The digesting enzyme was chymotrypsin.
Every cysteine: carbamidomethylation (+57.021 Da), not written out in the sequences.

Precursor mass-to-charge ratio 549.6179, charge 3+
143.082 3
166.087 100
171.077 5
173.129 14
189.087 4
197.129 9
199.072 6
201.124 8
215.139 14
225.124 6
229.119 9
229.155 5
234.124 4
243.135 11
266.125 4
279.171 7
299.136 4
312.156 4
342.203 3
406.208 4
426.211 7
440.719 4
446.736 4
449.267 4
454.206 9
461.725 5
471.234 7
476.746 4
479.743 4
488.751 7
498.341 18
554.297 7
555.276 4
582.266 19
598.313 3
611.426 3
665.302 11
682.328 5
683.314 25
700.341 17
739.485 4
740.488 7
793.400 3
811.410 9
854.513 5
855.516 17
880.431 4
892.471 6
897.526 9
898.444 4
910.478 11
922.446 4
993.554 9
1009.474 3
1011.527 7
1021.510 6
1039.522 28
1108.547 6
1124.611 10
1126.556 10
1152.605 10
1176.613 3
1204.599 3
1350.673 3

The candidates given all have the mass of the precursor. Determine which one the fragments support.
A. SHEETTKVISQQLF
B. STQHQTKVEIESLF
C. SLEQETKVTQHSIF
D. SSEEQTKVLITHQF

The peptide is STQHQTKVEIESLF (B). The b and y ions that match come to 2 for A, 11 for B, 3 for C and 1 for D.

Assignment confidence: 0.99
Fragment ions: 166.087 y1, 1039.522 b9, 683.314 b6, 582.266 b5, 215.139 internal EI-28, 173.129 internal SL-28, 243.135 internal EI, 910.478 b8, 665.302 b6-18, 1124.611 a10, 1152.605 b10, 229.119 internal VE, 811.410 b7, 454.206 b4, 201.124 internal SL, 1011.527 a9, 426.211 a4, 279.171 y2, 1021.510 b9-18, 892.471 b8-18, 225.124 internal EI-18, 171.077 b2-18, 266.125 internal QH, 406.208 b7(2+), 446.736 b8-18(2+), 299.136 b3-18, 189.087 b2, 1350.673 b12-18, 793.400 b7-18, 342.203 internal VEI, 1176.613 y10-17